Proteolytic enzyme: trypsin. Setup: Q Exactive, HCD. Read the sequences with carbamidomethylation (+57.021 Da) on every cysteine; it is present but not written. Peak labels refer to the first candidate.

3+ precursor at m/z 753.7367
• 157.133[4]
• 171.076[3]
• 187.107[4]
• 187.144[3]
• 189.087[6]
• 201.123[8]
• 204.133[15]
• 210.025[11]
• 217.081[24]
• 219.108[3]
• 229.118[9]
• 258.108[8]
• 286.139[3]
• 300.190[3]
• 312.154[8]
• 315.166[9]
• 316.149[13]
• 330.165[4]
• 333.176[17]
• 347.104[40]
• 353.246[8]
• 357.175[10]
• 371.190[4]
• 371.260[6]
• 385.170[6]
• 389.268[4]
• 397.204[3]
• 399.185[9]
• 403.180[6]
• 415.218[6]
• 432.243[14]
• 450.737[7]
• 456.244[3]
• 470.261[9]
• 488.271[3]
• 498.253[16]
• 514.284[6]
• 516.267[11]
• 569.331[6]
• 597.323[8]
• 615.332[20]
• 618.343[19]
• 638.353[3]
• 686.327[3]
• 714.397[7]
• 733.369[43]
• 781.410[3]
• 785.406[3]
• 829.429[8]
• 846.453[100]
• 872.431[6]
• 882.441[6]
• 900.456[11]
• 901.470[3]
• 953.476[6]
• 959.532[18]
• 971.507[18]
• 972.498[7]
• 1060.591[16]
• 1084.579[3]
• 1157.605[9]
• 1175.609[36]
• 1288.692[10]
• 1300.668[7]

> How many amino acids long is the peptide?
It contains 22 residues.

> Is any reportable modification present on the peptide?
No reportable modification.

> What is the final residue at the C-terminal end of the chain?
It is lysine (K).

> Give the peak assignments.
| m/z | ion |
|---|---|
| 204.133 | y2 +GK |
| 333.176 | y3 +E |
| 432.243 | y4 +V |
| 618.343 | y6 +SV |
| 733.369 | y7 +D |
| 846.453 | y8 +I |
| 959.532 | y9 +I |
| 1060.591 | y10 +T |
| 1175.609 | y11 +D |
| 1288.692 | y12 +I |
| 217.081 | b2 +TD |
| 316.149 | b3 +V |
| 403.180 | b4 +S |
| 516.267 | b5 +L |
| 615.332 | b6 +V |
| 714.397 | b7 +V |
| 829.429 | b8 +D |
| 900.456 | b9 +A |
| 971.507 | b10 +A |
| 1084.579 | b11 +I |
| 1300.668 | b13 +DT |
| 187.107 | y2-17 |
| 315.166 | y3-18 |
| 415.218 | y4-17 |
| 514.284 | y5-17 |
| 1157.605 | y11-18 |
| 385.170 | b4-18 |
| 498.253 | b5-18 |
| 597.323 | b6-18 |
| 189.087 | a2 |
| 488.271 | a5 |
| 201.123 | SL internal |
| 229.118 | ID internal |
| 258.108 | DAA internal |
| 286.139 | VDA internal |
| 300.190 | VSL internal |
| 312.154 | IDT-18 internal |
| 330.165 | IDT internal |
| 357.175 | VDAA internal |
| 371.190 | DAAI internal |

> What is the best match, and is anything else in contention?
TDVSLVVDAAIDTIIDSVVEGK
P(correct): 99%
Next best: nothing close

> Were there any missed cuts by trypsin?
It has none.

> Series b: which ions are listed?
b2, b3, b4, b5, b6, b7, b8, b9, b10, b11 and b13.

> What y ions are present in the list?
y2, y3, y4, y6, y7, y8, y9, y10, y11 and y12.

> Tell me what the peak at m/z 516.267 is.
m/z 516.267 is assigned as b5, that is, the first 5 residues (TDVSL), charge 1+.